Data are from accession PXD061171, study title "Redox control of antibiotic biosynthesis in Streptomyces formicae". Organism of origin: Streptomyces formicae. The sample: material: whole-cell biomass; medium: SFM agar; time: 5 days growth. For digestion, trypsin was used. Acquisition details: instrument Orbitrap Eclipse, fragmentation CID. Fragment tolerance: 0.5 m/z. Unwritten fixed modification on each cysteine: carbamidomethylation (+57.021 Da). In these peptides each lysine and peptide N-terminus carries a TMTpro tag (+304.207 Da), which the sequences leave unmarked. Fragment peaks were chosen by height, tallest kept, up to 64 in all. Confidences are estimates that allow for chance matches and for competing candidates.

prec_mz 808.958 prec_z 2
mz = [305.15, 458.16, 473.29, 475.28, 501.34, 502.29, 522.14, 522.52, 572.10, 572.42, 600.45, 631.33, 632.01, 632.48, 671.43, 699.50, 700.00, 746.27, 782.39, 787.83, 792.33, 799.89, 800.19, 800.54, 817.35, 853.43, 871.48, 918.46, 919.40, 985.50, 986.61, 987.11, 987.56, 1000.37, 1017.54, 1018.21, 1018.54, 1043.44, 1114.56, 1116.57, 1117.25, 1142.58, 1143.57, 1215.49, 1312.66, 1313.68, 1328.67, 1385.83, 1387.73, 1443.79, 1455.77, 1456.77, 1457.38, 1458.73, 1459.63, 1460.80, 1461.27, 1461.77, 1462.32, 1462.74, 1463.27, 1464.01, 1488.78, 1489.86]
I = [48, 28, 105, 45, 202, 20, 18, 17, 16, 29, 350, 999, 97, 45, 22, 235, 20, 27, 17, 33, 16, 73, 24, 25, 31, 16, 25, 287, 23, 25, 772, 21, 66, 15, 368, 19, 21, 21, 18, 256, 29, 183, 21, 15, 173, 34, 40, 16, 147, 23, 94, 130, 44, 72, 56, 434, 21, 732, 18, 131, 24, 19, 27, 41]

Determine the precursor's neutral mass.
1615.901 Da; that is (m/z − 1.00728) times 2.

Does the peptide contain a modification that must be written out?
No, nothing to report.

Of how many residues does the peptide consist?
13 residues in total.

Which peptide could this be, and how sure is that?
PVVVTADGVWGGR 0.99

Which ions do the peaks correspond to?
475.28 y4 | 631.33 y6 | 746.27 y7 | 817.35 y8 | 918.46 y9 | 1017.54 y10 | 1116.57 y11 | 501.34 b2 | 600.45 b3 | 699.50 b4 | 800.54 b5 | 871.48 b6 | 986.61 b7 | 1142.58 b9 | 1328.67 b10 | 1385.83 b11 | 458.16 y4-NH3 | 473.29 a2 | 572.42 a3 | 671.43 a4 | 799.89 precursor-H2O^2 | 502.29 b2 isotope | 919.40 y9 isotope | 1143.57 b9 isotope

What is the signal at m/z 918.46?
The ion at m/z 918.46 is y9, corresponding to the last 9 residues (TADGVWGGR), charge 1+.

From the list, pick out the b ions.
b2, b3, b4, b5, b6, b7, b9, b10 and b11.

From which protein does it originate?
Probable subtilase-type protease inhibitor (sti, A0A291Q0S2), residues 108 to 120.